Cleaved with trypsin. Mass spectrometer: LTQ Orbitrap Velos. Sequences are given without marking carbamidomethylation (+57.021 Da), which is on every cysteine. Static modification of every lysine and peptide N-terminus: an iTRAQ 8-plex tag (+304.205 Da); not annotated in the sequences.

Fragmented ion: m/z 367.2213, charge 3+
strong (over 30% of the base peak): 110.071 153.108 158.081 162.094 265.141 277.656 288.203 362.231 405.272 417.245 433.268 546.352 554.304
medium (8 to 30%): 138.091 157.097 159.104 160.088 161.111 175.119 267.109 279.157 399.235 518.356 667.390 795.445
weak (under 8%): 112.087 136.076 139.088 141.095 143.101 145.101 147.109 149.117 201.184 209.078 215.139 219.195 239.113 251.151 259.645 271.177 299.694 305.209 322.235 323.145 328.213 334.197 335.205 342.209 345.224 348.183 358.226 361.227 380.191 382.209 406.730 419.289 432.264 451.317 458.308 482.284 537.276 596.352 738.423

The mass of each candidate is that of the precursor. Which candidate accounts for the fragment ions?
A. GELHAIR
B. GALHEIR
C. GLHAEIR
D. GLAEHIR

B fits best. Count the b and y ions that match: 5 for A, 13 for B, 7 for C and 8 for D.

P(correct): 99%
Annotation: 110.071 = immonium H; 112.087 = immonium R-NH3; 175.119 = y1+; 239.113 = internal-HE-CO; 251.151 = internal-LH; 267.109 = internal-HE; 271.177 = y2-NH3+; 277.656 = y4++; 288.203 = y2+; 305.209 = tag ion; 334.197 = y5++; 342.209 = b4++; 362.231 = b1+; 380.191 = internal-LHE; 399.235 = y3-H2O+; 405.272 = a2+; 406.730 = b5++; 417.245 = y3+; 433.268 = b2+; 518.356 = a3+; 537.276 = y4-NH3+; 546.352 = b3+; 554.304 = y4+; 667.390 = y5+; 738.423 = y6+